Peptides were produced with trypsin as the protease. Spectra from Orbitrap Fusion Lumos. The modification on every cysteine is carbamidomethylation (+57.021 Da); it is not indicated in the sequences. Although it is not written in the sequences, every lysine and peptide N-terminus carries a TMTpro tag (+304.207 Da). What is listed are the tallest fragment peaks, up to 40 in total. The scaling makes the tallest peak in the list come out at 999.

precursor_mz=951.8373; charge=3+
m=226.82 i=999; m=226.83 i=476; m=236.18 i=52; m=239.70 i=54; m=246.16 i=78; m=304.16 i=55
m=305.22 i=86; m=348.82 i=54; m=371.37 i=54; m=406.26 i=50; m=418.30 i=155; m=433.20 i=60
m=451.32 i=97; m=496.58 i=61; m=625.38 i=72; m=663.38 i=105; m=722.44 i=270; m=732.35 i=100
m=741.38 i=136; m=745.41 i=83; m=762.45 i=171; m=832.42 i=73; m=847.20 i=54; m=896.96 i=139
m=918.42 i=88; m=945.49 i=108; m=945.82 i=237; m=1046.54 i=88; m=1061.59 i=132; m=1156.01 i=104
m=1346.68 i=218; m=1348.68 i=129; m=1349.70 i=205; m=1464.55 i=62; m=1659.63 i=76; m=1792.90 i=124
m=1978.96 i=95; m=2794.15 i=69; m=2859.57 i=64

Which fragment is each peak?
* 304.16 = y2
* 418.30 = b1
* 433.20 = y3
* 663.38 = b3
* 732.35 = y6
* 741.38 = y10++
* 745.41 = b4-NH3
* 762.45 = b4
* 896.96 = y13++
* 918.42 = y8
* 945.82 = precursor-H2O+++
* 1046.54 = y16++
* 1061.59 = b7
* 1792.90 = y13
* 1978.96 = y15

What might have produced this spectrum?
IMNVLGEPVDMKGEIGEEER
How sure: confident

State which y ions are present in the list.
y2, y3, y6, y8, y10, y13, y15 and y16.

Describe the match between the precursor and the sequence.
The expected m/z is 951.8376, making the error -0.3 ppm.

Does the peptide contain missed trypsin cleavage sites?
1, C-terminal to K12.